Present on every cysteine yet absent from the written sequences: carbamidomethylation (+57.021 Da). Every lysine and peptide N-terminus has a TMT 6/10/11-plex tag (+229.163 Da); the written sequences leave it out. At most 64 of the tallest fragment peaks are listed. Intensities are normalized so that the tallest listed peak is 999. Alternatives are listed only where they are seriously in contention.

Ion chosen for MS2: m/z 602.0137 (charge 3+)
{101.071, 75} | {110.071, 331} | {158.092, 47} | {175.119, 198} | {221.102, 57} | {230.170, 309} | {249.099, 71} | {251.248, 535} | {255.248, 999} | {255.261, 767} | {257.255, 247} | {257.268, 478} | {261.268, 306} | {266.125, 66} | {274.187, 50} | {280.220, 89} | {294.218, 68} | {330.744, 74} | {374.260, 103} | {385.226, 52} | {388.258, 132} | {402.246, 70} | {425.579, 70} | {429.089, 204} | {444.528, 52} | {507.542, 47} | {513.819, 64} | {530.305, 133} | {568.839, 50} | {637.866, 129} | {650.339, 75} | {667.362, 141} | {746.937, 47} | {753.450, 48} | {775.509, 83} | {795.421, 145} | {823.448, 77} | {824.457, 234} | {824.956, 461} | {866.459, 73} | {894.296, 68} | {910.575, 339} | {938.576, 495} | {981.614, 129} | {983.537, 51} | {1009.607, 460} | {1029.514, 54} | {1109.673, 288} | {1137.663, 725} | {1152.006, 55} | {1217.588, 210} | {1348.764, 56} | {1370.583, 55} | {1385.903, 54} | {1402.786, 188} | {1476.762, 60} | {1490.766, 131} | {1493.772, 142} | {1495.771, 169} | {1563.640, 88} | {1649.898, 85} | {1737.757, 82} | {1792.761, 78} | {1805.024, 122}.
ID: KTSYAQHQQVR - firm
Modifications: only the fixed ones; Elemental formula: C73[13C]8H132N22[15N]2O22; Matched intensity: 41%; Backbone bonds with an ion: 9 of 10; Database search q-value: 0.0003; Source protein: Small ribosomal subunit protein eS1 (RPS3A, A0A3Q2DBU0)
Peak identities: 1137.663 b6, 938.576 b4, 1009.607 b5, 910.575 a4, 110.071 Imm-H, 230.170 intact tag, 1109.673 a6, 175.119 y1, 1402.786 b8, 795.421 y6, 667.362 y5, 530.305 y4, 388.258 b3(2+), 981.614 a5, 637.866 b7(2+), 775.509 b3, 650.339 y5-NH3, 101.071 Imm-Q, 866.459 y7, 402.246 y3, 294.218 b1(2+), 1029.514 y8, 274.187 y2, 158.092 y1-NH3

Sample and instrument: The sample analysed here came from Cyprinodon variegatus. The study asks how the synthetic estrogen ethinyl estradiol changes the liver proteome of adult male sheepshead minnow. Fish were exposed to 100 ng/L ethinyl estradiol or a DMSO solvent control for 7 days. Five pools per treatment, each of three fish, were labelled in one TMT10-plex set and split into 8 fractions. The sample: run type: fraction series; material: liver; sex: male; TMT mix: 5 ethinyl estradiol 100 ng/L pools and 5 solvent control (DMSO) pools; time: 7 days exposure. The peptides result from digestion with trypsin. Analysis was carried out on LTQ Orbitrap Elite.